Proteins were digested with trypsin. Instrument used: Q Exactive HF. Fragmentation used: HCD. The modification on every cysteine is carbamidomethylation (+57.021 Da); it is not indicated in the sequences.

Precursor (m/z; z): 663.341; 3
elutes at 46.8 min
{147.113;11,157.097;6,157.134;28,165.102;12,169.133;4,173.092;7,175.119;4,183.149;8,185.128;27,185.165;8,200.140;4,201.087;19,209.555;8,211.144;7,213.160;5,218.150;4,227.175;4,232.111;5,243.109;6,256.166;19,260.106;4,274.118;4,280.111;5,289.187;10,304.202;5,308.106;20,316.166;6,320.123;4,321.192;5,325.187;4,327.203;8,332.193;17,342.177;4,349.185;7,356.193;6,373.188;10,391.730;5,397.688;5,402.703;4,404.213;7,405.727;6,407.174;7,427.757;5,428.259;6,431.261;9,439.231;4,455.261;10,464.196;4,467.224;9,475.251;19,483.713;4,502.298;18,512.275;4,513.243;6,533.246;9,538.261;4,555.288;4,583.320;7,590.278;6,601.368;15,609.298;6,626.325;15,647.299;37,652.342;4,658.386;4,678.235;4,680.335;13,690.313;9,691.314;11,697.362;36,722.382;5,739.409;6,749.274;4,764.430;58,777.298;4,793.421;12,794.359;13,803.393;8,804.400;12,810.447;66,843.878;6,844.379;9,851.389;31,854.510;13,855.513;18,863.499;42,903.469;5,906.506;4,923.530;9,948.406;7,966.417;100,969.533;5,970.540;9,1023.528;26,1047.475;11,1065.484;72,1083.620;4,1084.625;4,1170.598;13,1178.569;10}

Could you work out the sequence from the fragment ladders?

Precursor record: m/z 663.341 | charge 3+ | neutral mass 1987.001 Da.

Take water plus a proton (19.018) as the start and read the y series from the C-terminus:
y1 147.113: +128.095 = K
y2 218.150: +71.037 = A
y3 289.187: +71.037 = A
y4 404.213: +115.026 = D
y5 475.251: +71.038 = A
y6 590.278: +115.027 = D
y7 647.299: +57.021 = G
y9 851.389: +204.090 = a gap consistent with F + G
y10 966.417: +115.028 = a gap consistent with D
y11 1065.484: +99.067 = V
y12 1178.569: +113.085 = L/I
Whole peptide (MH+) minus the last y ion: 809.44 = a stretch that the mass alone does not identify

b series | from N-terminus | start H+ (1.007):
b2 185.128: +184.121 = a gap consistent with A + L/I
b3 256.166: +71.038 = A
b4 327.203: +71.037 = A
b5 455.261: +128.058 = Q
b? 583.320: +128.059 = a gap consistent with Q, or A + G
b? 697.362: +114.042 = N
b? 810.447: +113.085 = L/I
b? 923.530: +113.083 = L/I

What the steps support is (184.121 Da)AAQ(128.059 Da)NLLV(115.028 Da)(204.090 Da)GDADAAK; they leave the rest open. Any L could be I.

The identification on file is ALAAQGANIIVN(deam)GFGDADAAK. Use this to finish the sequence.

The gap of 184.121 is AL, calculated 184.121.
The gap of 128.059 is GA, calculated 128.059.
The gap of 115.028 is N(deam), calculated 115.027.
The gap of 204.090 is GF, calculated 204.090.
Peptide mass: 1987.001 Da (calculated).

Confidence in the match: confident, 99%
Annotated peaks: 147.113: y1; 157.134: a2; 185.128: b2; 185.165: internal IV-CO; 200.140: y2-H2O; 213.160: internal IV; 218.150: y2; 227.175: internal II; 243.109: internal GAN; 256.166: b3; 289.187: y3; 320.123: internal N(deam)GF; 327.203: b4; 356.193: internal GANI; 397.688: y8 2+; 404.213: y4; 455.261: b5; 475.251: y5; 483.713: y10 2+; 533.246: y11 2+; 583.320: b7; 590.278: y6; 647.299: y7; 680.335: b8-NH3; 697.362: b8; 793.421: b9-NH3; 810.447: b9; 851.389: y9; 906.506: b10-NH3; 923.530: b10; 948.406: y10-H2O; 966.417: y10; 1047.475: y11-H2O; 1065.484: y11; 1178.569: y12